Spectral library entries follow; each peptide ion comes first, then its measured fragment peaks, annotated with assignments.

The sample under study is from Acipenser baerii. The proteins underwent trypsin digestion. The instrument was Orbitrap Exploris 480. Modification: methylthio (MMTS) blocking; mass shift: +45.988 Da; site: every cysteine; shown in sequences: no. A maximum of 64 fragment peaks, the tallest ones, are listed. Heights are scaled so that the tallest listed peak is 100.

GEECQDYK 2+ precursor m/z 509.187
104.053[9]
110.071[45]
120.081[53]
124.039[5]
129.102[100] y1-H2O+
130.085[17] y1-NH3+
136.076[23] imm Y
143.118[20]
147.113[35] y1+
159.076[36] a2+
169.098[7]
171.113[17]
175.118[21]
187.072[16] b2+
199.108[5]
201.125[9]
203.103[19]
214.082[10]
227.103[6]
240.135[7]
251.151[5]
258.145[6]
272.172[9]
274.187[9]
278.155[9]
281.144[31]
284.161[5]
287.136[5]
310.177[19] y2+
322.162[9]
339.204[5]
345.224[10]
348.675[5]
365.189[6]
367.181[5]
388.191[11]
393.092[6]
403.235[7]
425.204[9] y3+
431.233[6]
440.246[6]
451.244[7]
462.953[9]
466.250[13]
476.249[6]
491.233[9]
500.262[7]
518.257[9]
536.238[6] y4-NH3+
546.269[9]
559.316[11]
595.300[9]
641.820[11]
643.315[34]
702.261[17] y5+
727.321[12]
740.367[12]
740.371[23]
775.392[19]
787.426[38]
831.302[16] y6+
888.481[18]
1153.601[15]
1379.689[11]
Estimated probability: 0.99

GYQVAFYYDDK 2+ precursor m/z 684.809
101.071[93] imm Q
110.071[10]
120.081[28] imm F
129.099[37]
136.075[83] imm Y
143.083[3]
149.044[13]
157.134[7]
159.084[10]
173.128[13]
175.119[7]
183.126[15]
185.118[11]
191.118[5] int AF-CO
193.097[100] a2+
200.141[16] int QV-CO
207.034[3]
219.113[10] int AF
221.089[43] b2+
225.045[13]
228.134[8] int QV
239.095[10]
244.129[6] y2-H2O+
253.113[6]
262.142[47] y2+
267.001[3]
281.056[8]
283.144[10] int FY-CO
285.009[6]
289.163[4]
292.127[11] int YQ
293.218[18]
299.121[31]
311.140[8] int FY
327.135[7] int YY
341.022[49]
349.151[50] b3+
355.070[49]
359.048[62]
377.166[34] y3+
382.175[11] int AFY
394.127[7]
400.984[8]
429.100[57]
442.162[11] int YYD
448.220[9] b4+
522.222[13] y4-H2O+
540.230[53] y4+
569.341[100]
666.355[6]
703.292[57] y5+
850.360[52] y6+
921.398[86] y7+
1020.464[51] y8+
1130.516[17] y9-H2O+
1131.502[16] y9-NH3+
1295.554[10]
1348.663[8]
1851.952[13]
Estimated probability: 0.99

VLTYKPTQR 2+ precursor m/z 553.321
101.071[8] imm Q
102.605[5]
110.071[90]
129.102[46]
136.076[8] imm Y
144.796[5]
175.119[18] y1+
185.164[40] a2+
187.144[33]
213.160[25] b2+
232.142[10]
237.124[7]
276.168[14]
292.165[9] int YK
314.208[9] b3+
338.182[57]
460.958[9]
484.252[7] y4-NH3+
501.281[82] y4+
511.222[11]
629.378[29] y5+
653.810[10]
698.312[16]
792.433[43] y6+
884.379[33]
893.482[100] y7+
1006.570[16] y8+
1087.625[16]
Estimated probability: 0.99